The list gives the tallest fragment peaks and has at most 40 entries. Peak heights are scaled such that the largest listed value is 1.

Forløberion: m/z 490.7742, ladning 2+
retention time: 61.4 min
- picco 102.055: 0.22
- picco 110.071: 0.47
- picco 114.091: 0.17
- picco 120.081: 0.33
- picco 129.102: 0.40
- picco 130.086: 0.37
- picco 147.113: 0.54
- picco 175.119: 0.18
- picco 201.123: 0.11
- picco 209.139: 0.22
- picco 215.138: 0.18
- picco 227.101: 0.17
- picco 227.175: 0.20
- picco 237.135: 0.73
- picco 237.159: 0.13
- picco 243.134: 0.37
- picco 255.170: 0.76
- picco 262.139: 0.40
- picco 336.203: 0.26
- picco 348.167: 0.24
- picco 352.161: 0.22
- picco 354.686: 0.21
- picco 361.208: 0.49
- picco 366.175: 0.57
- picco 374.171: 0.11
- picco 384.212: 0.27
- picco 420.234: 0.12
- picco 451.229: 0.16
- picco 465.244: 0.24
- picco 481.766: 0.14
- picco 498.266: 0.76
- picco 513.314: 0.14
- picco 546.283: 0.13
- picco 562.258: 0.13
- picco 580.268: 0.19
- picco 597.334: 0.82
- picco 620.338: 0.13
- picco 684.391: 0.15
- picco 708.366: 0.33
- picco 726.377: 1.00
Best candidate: (fo)-ILEVHVDK 0.90
PTMs: formylation on the N-terminus
Calculated mass: 979.5338 Da
Precursor error: +0.0 ppm
Explained intensity: 87%
Protein match: DnaJ homolog subfamily A member 2 (DNAJA2, O60884)
Protein positions: 216-223
Precursor neutral mass: 979.534 Da
Annotation: 102.055 is E immonium | 110.071 is H immonium | 114.091 is a1 | 129.102 is y1-18 | 130.086 is y1-17 | 147.113 is y1 | 209.139 is VH-28 internal | 215.138 is LE-28 internal | 227.175 is a2 | 237.135 is VH internal | 237.159 is b2-18 | 243.134 is LE internal | 255.170 is b2 | 262.139 is y2 | 336.203 is VHV internal | 348.167 is EVH-18 internal | 352.161 is HVD internal | 354.686 is y6-18^2 | 361.208 is y3 | 366.175 is EVH internal | 384.212 is b3 | 420.234 is y7^2 | 451.229 is VHVD internal | 465.244 is EVHV internal | 481.766 is parent-18^2 | 498.266 is y4 | 597.334 is y5 | 620.338 is b5 | 708.366 is y6-18 | 726.377 is y6

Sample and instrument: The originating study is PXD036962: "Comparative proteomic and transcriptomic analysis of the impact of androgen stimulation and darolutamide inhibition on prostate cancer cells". Derived from Homo sapiens. The sample: strain: VCaP; material: prostate cancer cell line. The digestion used trypsin. The spectra come from Q Exactive Plus, and fragmentation was by HCD.